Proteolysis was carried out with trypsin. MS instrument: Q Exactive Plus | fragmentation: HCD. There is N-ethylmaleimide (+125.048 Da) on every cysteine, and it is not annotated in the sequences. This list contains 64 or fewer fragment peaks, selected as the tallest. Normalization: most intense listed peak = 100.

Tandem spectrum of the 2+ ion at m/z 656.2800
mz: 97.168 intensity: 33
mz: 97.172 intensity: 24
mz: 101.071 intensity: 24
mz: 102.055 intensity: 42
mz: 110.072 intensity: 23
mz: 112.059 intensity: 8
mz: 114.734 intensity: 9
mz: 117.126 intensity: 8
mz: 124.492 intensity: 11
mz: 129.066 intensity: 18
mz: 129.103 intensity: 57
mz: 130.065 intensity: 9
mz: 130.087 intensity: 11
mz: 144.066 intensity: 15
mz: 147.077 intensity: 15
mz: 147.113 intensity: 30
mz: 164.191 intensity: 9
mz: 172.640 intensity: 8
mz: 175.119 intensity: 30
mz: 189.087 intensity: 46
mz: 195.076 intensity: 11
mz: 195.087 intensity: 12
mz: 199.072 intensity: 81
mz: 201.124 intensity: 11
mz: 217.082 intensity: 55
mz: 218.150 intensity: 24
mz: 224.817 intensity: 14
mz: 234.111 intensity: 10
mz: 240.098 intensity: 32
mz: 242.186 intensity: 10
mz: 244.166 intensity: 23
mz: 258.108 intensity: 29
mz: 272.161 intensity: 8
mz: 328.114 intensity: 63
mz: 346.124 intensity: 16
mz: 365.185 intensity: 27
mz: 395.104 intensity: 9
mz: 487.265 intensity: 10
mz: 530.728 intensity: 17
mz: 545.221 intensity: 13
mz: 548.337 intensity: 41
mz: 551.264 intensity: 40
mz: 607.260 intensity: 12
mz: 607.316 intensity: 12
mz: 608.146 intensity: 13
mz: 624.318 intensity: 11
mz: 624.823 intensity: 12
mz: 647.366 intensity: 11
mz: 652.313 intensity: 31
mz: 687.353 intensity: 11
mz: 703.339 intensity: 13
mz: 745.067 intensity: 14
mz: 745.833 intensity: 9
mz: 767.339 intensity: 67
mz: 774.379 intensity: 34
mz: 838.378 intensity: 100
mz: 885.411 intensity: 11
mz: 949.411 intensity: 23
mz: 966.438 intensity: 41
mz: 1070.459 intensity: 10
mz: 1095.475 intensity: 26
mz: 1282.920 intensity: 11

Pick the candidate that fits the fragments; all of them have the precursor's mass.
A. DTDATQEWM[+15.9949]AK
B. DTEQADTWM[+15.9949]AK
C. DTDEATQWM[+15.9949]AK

Answer: B
A count of matched b and y ions gives 6 for A, 12 for B and 6 for C.

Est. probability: 0.99
Assigned peaks:
- 101.071: imm. Q
- 102.055: imm. E
- 129.103: y1-H2O
- 130.087: y1-NH3
- 147.113: y1
- 189.087: a2
- 199.072: b2-H2O
- 201.124: y2-NH3
- 217.082: b2
- 218.150: y2
- 240.098: int EQ-H2O
- 258.108: int EQ
- 328.114: b3-H2O
- 346.124: b3
- 365.185: y3
- 487.265: y4-CH4SO
- 545.221: b5
- 551.264: y4
- 652.313: y5
- 703.339: y6-CH4SO
- 767.339: y6
- 774.379: y7-CH4SO
- 838.378: y7
- 949.411: y8-NH3
- 966.438: y8
- 1095.475: y9